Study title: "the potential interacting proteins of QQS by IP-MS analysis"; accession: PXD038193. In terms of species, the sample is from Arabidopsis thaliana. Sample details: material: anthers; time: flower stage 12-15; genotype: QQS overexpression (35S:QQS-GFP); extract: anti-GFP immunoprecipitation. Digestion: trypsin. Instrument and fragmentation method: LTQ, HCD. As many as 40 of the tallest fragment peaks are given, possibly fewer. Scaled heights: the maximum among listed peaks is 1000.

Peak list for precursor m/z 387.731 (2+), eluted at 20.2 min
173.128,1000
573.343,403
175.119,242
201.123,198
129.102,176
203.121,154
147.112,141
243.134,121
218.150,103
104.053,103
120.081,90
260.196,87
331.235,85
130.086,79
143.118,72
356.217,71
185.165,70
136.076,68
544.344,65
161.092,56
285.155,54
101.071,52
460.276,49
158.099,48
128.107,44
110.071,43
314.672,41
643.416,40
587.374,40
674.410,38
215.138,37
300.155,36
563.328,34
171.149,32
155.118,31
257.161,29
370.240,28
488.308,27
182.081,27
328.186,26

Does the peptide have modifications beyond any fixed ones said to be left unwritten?
Nope.

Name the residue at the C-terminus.
K, lysine.

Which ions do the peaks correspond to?
- 129.10: y1-H2O
- 203.12: a2
- 147.11: y1
- 104.05: imm(M)
- 260.20: y2
- 130.09: y1-NH3
- 544.34: y5
- 643.42: y6

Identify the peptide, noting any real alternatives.
MVNGLLK
Confidence in the match: 0.95